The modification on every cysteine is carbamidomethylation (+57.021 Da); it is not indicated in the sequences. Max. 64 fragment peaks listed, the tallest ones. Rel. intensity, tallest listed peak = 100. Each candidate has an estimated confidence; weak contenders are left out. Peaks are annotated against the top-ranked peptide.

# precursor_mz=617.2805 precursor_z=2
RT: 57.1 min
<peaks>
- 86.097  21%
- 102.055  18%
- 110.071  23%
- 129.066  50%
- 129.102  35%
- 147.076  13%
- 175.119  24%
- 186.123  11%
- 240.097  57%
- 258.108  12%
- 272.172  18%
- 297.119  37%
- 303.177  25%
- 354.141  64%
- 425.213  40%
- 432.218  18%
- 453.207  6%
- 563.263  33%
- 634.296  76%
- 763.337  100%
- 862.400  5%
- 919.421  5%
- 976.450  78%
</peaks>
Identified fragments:
763.337: y6
976.450: y9
634.296: y5
354.141: b4-H2O
240.097: b2-H2O
297.119: b3-H2O
563.263: y4
303.177: y2
175.119: y1
102.055: a1
432.218: y3
258.108: b2
453.207: b5-H2O
862.400: y7
919.421: y8
Top candidate: EQGGVEAMEQR 99%
Elemental formula: C48H80N16O20S
Theoretical neutral mass: 1232.5456 Da
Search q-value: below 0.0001
Protein's organism: Pseudomonas putida

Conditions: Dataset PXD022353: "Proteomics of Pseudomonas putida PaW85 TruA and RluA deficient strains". The sample derives from Pseudomonas putida KT2440. The peptides result from digestion with trypsin. MS/MS acquired on LTQ Orbitrap XL.